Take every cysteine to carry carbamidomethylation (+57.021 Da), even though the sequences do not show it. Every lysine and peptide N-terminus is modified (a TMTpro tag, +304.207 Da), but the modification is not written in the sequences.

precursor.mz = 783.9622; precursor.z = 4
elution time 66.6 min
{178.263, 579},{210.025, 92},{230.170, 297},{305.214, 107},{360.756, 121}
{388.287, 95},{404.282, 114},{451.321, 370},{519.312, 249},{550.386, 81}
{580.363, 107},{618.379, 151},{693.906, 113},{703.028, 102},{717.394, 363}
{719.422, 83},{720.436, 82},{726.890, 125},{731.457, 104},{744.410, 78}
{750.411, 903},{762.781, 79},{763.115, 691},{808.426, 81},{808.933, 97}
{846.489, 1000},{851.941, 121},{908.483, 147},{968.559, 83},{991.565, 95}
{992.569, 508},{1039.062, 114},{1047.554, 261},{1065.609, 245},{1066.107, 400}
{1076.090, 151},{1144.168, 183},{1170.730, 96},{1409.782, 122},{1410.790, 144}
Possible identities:
  VDVLDPEELKSESAKEK	secure, 99%
Mods: only the fixed ones
Formula: C114[13C]28H238N24[15N]8O44
Monoisotopic mass: 3131.8072 Da
Protein match: Protein PBDC1 (Pbdc1, Q9D0B6)
Protein's organism: Mus musculus
Order taken from the database: P6-K10, S11-E12, S13-K15
Ions assigned:
{178.263, 579} unassigned,{210.025, 92} unassigned,{230.170, 297} unassigned,{305.214, 107} cleaved tag,{360.756, 121} unassigned
{388.287, 95} unassigned,{404.282, 114} b1,{451.321, 370} y1,{519.312, 249} b2,{550.386, 81} unassigned
{580.363, 107} y2,{618.379, 151} b3,{693.906, 113} y7++,{703.028, 102} unassigned,{717.394, 363} unassigned
{719.422, 83} unassigned,{720.436, 82} unassigned,{726.890, 125} unassigned,{731.457, 104} b4,{744.410, 78} unassigned
{750.411, 903} unassigned,{762.781, 79} unassigned,{763.115, 691} y12+++,{808.426, 81} unassigned,{808.933, 97} unassigned
{846.489, 1000} b5,{851.941, 121} unassigned,{908.483, 147} unassigned,{968.559, 83} unassigned,{991.565, 95} unassigned
{992.569, 508} unassigned,{1039.062, 114} unassigned,{1047.554, 261} unassigned,{1065.609, 245} unassigned,{1066.107, 400} unassigned
{1076.090, 151} unassigned,{1144.168, 183} y12++,{1170.730, 96} y5,{1409.782, 122} unassigned,{1410.790, 144} unassigned

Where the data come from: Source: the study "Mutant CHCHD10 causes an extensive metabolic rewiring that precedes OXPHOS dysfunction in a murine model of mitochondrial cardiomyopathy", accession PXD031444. This sample is of Mus musculus origin. Conditions of this sample: material: heart. Digestion was done with trypsin. Run on Orbitrap Fusion Lumos, fragmented with HCD.